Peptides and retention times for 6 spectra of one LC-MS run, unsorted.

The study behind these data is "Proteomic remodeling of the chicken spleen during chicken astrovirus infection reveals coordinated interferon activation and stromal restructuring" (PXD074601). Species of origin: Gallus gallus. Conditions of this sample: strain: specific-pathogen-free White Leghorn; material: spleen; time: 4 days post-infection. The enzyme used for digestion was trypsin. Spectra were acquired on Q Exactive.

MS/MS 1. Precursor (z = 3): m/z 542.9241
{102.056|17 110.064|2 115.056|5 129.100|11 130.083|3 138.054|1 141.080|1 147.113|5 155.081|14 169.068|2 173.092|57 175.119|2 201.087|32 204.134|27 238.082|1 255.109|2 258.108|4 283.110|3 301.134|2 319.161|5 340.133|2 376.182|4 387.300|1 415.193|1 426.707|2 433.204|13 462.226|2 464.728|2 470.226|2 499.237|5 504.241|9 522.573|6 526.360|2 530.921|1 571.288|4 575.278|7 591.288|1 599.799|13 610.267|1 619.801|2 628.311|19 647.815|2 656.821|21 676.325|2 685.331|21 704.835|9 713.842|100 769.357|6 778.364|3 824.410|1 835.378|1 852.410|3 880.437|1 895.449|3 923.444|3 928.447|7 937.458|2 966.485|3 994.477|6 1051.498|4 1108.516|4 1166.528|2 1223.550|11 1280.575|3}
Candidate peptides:
* AEGGGGGGRPGAQAAGGDGK [99%]
Annotation:
147.113 y1
204.134 y2
319.161 y3
376.182 y4
433.204 y5
504.241 y6
575.278 y7
928.447 y11
464.728 y11^2
571.288 y13^2
599.799 y14^2
628.311 y15^2
656.821 y16^2
685.331 y17^2
713.842 y18^2
778.364 y19^2
201.087 b2
258.108 b3
129.100 y1-18
415.193 y5-18
591.288 y14-17^2
619.801 y15-17^2
647.815 y16-18^2
676.325 y17-18^2
704.835 y18-18^2
769.357 y19-18^2
835.378 b11-18
173.092 a2
155.081 internal-PG
102.056 E immonium
Elution time: 16.4 minutes

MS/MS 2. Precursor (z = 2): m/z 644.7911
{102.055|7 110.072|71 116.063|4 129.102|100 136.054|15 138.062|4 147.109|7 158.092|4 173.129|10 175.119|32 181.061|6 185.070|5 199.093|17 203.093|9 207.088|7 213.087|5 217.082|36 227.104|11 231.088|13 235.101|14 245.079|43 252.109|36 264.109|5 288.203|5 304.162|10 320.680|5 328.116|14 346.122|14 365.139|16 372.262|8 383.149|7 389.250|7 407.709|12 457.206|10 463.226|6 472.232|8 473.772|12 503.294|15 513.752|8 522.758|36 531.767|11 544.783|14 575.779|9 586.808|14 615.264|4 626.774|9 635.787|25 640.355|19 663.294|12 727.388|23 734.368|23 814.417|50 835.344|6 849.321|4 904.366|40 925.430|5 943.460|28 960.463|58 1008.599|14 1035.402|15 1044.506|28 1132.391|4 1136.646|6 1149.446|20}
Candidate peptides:
* DETESSHNTLR [99%]
Annotation:
175.119 y1
288.203 y2
389.250 y3
503.294 y4
640.355 y5
320.680 y5^2
727.388 y6
814.417 y7
407.709 y7^2
943.460 y8
472.232 y8^2
1044.506 y9
522.758 y9^2
245.079 b2
346.122 b3
158.092 y1-17
463.226 y8-18^2
513.752 y9-18^2
328.116 b3-18
217.082 a2
635.787 p-18^2
252.109 internal-HN
102.055 E immonium
110.072 H immonium
Elution time: 19.7 minutes

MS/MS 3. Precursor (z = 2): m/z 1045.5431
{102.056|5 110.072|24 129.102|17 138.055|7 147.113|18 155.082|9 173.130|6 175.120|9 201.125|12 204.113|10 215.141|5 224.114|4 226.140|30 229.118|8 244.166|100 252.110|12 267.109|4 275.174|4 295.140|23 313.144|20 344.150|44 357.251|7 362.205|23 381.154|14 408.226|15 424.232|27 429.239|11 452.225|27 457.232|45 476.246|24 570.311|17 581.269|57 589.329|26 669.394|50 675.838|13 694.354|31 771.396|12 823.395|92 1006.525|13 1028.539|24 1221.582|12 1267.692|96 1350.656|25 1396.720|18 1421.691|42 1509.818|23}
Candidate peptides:
* TVNHELEPSTLEAPGASIPK [99%]
Annotation:
147.113 y1
244.166 y2
357.251 y3
669.394 y7
1267.692 y13
1509.818 y15
201.125 b2
452.225 b4
581.269 b5
694.354 b6
823.395 b7
1350.656 b12
675.838 b12^2
1421.691 b13
129.102 y1-18
173.130 a2
424.232 a4
155.082 internal-PG
215.141 internal-TL
224.114 internal-NH-28
252.110 internal-NH
267.109 internal-HE
381.154 internal-NHE
102.056 E immonium
110.072 H immonium
Elution time: 77.2 minutes

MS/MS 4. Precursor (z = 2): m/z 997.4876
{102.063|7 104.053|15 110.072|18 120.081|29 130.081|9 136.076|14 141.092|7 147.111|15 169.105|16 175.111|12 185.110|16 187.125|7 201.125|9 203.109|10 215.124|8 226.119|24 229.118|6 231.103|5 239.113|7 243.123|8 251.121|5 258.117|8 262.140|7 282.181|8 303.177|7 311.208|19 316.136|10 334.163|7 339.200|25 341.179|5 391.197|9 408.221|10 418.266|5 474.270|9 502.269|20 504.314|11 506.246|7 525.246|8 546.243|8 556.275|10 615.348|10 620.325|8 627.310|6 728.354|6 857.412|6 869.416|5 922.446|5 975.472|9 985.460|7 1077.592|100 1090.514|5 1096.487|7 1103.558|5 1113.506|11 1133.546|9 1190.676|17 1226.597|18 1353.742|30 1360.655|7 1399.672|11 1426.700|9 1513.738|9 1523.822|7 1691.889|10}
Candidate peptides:
* TTMFSSILQQETAFFDK [90%]
Annotation:
147.111 y1
262.140 y2
556.275 y4
627.310 y5
728.354 y6
857.412 y7
985.460 y8
1113.506 y9
1226.597 y10
1426.700 y12
1513.738 y13
391.197 y3-18
1096.487 y9-17
316.136 b3-18
175.111 a2
104.053 M immonium
120.081 F immonium
Elution time: 167.5 minutes

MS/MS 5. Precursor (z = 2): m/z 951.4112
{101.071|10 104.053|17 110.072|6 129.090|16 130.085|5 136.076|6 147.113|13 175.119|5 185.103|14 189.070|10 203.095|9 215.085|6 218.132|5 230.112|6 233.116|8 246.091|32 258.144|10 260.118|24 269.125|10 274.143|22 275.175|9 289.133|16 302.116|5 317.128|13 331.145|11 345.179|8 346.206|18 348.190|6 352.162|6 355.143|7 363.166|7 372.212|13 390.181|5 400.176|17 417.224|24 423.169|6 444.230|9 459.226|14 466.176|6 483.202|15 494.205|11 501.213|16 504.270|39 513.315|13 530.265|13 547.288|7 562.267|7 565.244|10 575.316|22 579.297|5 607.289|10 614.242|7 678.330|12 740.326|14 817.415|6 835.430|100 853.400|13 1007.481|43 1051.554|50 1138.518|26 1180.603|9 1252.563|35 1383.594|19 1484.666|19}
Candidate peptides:
* MGGATTMNMGDPYASAAQK [99%]
Annotation:
147.113 y1
275.175 y2
346.206 y3
575.316 y6
835.430 y8
1007.481 y10
1138.518 y11
1252.563 y12
1383.594 y13
189.070 b2
246.091 b3
317.128 b4
130.085 y1-17
258.144 y2-17
817.415 y8-18
501.213 b6-18
289.133 a4
230.112 internal-GAT
101.071 Q immonium
104.053 M immonium
136.076 Y immonium
Elution time: 70.2 minutes

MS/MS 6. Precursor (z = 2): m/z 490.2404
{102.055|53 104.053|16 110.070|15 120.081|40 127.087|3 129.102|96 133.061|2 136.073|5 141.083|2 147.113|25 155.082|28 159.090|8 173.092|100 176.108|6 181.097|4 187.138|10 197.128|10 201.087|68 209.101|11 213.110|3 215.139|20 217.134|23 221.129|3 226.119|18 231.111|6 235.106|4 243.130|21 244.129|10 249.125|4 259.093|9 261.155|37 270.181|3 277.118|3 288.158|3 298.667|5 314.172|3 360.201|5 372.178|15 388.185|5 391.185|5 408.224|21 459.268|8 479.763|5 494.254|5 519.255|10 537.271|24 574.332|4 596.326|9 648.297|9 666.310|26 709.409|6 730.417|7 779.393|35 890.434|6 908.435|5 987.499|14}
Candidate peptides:
* AELEEFNK [99%]
Annotation:
147.113 y1
261.155 y2
408.224 y3
537.271 y4
666.310 y5
779.393 y6
908.435 y7
201.087 b2
314.172 b3
129.102 y1-18
244.129 y2-17
519.255 y4-18
648.297 y5-18
890.434 y7-18
173.092 a2
249.125 internal-EF-28
259.093 internal-EE
277.118 internal-EF
372.178 internal-ELE
102.055 E immonium
120.081 F immonium
Elution time: 45.3 minutes